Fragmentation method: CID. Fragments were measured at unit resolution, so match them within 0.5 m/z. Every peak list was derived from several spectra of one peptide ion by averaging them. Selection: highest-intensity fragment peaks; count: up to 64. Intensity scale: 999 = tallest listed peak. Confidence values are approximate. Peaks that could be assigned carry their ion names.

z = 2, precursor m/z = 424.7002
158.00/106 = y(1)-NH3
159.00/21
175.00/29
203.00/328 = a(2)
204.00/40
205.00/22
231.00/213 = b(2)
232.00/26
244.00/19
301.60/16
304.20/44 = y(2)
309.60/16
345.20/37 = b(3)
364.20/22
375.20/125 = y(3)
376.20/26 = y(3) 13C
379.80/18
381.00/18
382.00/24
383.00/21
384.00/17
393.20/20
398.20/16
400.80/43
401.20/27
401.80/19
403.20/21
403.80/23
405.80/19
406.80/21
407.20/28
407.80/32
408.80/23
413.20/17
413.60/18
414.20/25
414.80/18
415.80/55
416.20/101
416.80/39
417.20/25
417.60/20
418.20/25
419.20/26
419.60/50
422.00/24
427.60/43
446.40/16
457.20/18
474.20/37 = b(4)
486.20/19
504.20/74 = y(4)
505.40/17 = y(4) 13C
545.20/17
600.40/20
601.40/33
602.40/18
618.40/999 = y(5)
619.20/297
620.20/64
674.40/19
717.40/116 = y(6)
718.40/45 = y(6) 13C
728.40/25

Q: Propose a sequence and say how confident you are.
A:
1. MVNEAER	near certain, 99%

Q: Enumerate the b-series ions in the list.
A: b2, b3 and b4.